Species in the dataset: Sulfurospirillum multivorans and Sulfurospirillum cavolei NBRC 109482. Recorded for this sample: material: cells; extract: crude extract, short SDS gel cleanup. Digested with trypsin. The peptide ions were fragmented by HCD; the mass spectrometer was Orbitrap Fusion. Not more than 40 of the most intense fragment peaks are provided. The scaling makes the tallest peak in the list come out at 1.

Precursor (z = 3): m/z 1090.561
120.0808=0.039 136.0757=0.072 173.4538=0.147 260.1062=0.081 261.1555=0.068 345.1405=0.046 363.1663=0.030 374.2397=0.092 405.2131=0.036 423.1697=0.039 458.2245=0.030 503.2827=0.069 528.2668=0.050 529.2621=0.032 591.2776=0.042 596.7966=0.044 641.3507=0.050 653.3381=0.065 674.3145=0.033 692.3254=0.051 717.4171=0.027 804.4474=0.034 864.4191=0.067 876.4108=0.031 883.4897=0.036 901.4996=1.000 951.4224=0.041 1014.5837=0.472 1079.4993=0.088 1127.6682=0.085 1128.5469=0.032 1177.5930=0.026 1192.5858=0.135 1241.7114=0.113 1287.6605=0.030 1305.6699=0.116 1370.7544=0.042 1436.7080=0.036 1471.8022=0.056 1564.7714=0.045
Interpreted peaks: 120.0808 = Imm-F, 136.0757 = Imm-Y, 260.1062 = internal MQ, 261.1555 = y3+, 345.1405 = internal TEN, 363.1663 = internal QYA, 374.2397 = y4+, 405.2131 = b4+, 423.1697 = internal MQY, 458.2245 = internal TENI, 503.2827 = y5+, 528.2668 = internal PSTLE, 591.2776 = b6+, 641.3507 = internal PSTLEL, 674.3145 = b7-H2O+, 692.3254 = b7+, 717.4171 = y7+, 804.4474 = y8+, 876.4108 = b9-H2O+, 883.4897 = y9-H2O+, 901.4996 = y9+, 1014.5837 = y10+, 1079.4993 = b11+, 1127.6682 = y11+, 1192.5858 = b12+, 1241.7114 = y12+, 1287.6605 = b13-H2O+, 1305.6699 = b13+, 1370.7544 = y13+, 1436.7080 = b14+, 1471.8022 = y14+, 1564.7714 = b15+
Best match: VGFTGETTTGQLIMQYATENIIPSTLELGGK [0.99]
Chemical formula: C144H233N35O49S | Share of listed intensity explained: 87% | Bond coverage: 19 of 30 | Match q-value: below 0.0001 | Protein: Acetaldehyde dehydrogenase (acoD, A0AA86ANZ3) | Position in protein: 229-259 | Organism: Sulfurospirillum multivorans | Measured neutral mass: 3268.661 Da | Order not shown by the fragments: V1-T4, G5-E6, T8-Q11, Y16-A17, T25-L26, G29-K31